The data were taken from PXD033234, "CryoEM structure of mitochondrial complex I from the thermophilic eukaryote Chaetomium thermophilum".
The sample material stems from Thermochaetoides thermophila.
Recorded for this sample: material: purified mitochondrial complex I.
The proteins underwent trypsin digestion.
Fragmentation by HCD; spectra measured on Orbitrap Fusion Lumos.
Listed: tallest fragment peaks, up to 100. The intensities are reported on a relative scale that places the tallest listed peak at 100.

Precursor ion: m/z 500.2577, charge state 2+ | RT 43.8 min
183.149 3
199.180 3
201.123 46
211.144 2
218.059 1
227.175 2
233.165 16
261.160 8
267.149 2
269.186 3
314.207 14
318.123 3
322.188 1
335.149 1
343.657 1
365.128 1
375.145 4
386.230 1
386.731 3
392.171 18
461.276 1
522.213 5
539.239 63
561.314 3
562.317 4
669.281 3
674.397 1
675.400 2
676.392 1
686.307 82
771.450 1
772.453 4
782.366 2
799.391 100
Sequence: SILFFGC[Carbamidomethyl]R - 0.99
Calculated mass: 998.5008 Da
Precursor mass error: +0.1 ppm
Explained intensity: 92%
Bond coverage: 5 of 7
Source protein: NADPH--cytochrome P450 reductase (cprA, G0S5R5)
Residues whose order the peaks leave open: S1-I2, C7-R8
Marked peaks:
199.180  internal IL-CO
201.123  b2
218.059  internal GC[Carbamidomethyl]
227.175  internal IL
233.165  internal LF-CO
261.160  internal LF
314.207  b3
318.123  y2-NH3
335.149  y2
343.657  y5^2+
365.128  internal FGC[Carbamidomethyl]
375.145  y3-NH3
392.171  y3
461.276  b4
522.213  y4-NH3
539.239  y4
669.281  y5-NH3
686.307  y5
782.366  y6-NH3
799.391  y6